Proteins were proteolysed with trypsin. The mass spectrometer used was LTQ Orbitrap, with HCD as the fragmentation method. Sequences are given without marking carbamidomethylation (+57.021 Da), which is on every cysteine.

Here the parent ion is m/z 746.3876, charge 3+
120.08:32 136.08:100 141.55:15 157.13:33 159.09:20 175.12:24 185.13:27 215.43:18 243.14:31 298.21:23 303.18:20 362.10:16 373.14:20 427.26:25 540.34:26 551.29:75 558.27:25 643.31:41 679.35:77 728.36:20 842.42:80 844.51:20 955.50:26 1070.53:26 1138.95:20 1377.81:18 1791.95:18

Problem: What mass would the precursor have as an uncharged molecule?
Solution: 2236.141 Da, obtained as 3 × (m/z − 1.00728).

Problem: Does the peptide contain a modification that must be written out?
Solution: No reportable modification.

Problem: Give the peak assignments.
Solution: 175.12 is y1 | 303.18 is y2 | 551.29 is y4 | 679.35 is y5 | 842.42 is y6 | 955.50 is y7 | 1070.53 is y8 | 185.13 is b2 | 298.21 is b3 | 427.26 is b4 | 540.34 is b5 | 157.13 is a2 | 243.14 is internal-LE | 373.14 is internal-QED | 120.08 is Imm-F | 136.08 is Imm-Y

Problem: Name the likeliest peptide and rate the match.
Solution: ALLELQLEQEDLYQTFQR - 99%

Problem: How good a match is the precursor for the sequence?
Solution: Computed m/z 746.3865, giving +1.5 ppm error.

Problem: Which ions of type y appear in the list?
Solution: y1, y2, y4, y5, y6, y7 and y8.